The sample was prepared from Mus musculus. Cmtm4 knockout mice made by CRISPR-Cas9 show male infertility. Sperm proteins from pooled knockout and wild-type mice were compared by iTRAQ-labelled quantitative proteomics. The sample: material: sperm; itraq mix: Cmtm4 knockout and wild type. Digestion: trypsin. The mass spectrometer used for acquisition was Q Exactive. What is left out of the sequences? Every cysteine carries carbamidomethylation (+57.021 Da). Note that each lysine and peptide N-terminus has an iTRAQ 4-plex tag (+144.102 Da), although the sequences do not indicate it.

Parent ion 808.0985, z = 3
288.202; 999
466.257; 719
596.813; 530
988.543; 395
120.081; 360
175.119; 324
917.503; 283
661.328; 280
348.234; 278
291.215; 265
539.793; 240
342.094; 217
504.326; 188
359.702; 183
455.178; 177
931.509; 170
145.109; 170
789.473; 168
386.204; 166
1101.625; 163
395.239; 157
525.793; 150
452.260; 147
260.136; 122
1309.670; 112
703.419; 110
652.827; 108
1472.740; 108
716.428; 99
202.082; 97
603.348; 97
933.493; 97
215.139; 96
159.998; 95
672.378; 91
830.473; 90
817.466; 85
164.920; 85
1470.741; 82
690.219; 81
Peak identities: [(120.081, "immonium F"), (145.109, "tag ion"), (175.119, "y1"), (202.082, "internal SN"), (260.136, "b1"), (288.202, "y2"), (359.702, "b4²⁺"), (386.204, "y3-NH3"), (466.257, "b6²⁺"), (539.793, "b7²⁺"), (596.813, "b8²⁺"), (603.348, "y5"), (652.827, "b9-NH3²⁺"), (661.328, "b9²⁺"), (716.428, "y6"), (789.473, "a5"), (817.466, "b5"), (830.473, "y7"), (917.503, "y8"), (931.509, "b6"), (988.543, "y9"), (1101.625, "y10")]
Peptide call: DKEGVNFNEIASNLISDIR (99%)
Chemical formula: C99[13C]6H172N28[15N]2O35
Precursor error: -0.3 ppm
Bonds covered: 14 of 18
Protein match: Fibrous sheath-interacting protein 2 (Fsip2, A2ARZ3)
Residues whose order the peaks leave open: K2-G4, I15-D17